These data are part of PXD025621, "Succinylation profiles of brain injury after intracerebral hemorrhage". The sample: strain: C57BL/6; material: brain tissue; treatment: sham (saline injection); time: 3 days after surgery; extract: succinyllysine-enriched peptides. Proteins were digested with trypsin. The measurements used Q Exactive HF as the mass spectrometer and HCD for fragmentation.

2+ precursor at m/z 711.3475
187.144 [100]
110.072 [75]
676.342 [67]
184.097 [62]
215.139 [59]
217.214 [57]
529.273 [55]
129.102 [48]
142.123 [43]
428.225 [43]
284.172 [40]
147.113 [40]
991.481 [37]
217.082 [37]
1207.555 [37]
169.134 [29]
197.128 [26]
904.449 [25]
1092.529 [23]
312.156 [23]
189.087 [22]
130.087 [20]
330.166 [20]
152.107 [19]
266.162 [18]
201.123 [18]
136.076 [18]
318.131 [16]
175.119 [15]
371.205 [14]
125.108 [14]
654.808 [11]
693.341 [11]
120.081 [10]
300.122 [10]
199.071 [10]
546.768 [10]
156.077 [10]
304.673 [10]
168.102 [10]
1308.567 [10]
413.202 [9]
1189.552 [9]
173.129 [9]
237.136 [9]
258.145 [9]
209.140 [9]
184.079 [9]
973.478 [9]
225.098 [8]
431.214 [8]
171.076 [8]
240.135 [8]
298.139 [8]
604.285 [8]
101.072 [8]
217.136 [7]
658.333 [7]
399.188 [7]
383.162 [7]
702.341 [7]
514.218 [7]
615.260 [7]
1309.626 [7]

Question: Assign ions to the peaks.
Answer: 147.113 = y1; 284.172 = y2; 371.205 = y3; 428.225 = y4; 529.273 = y5; 676.342 = y6; 904.449 = y7; 991.481 = y8; 1092.529 = y9; 546.768 = y9++; 1207.555 = y10; 604.285 = y10++; 654.808 = y11++; 215.139 = b2; 330.166 = b3; 431.214 = b4; 129.102 = y1-H2O; 130.087 = y1-NH3; 266.162 = y2-H2O; 658.333 = y6-H2O; 973.478 = y8-H2O; 1189.552 = y10-H2O; 197.128 = b2-H2O; 312.156 = b3-H2O; 413.202 = b4-H2O; 187.144 = a2; 702.341 = precursor-H2O++; 171.076 = int. TS-H2O; 189.087 = int. TS; 199.071 = int. TD-H2O; 217.082 = int. TD; 225.098 = int. SH; 318.131 = int. TDT; 110.072 = imm H; 120.081 = imm F

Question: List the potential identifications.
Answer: LTDTSK(succ)FTGSHK
ID confidence: 0.99

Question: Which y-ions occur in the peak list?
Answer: y1, y2, y3, y4, y5, y6, y7, y8, y9, y10 and y11.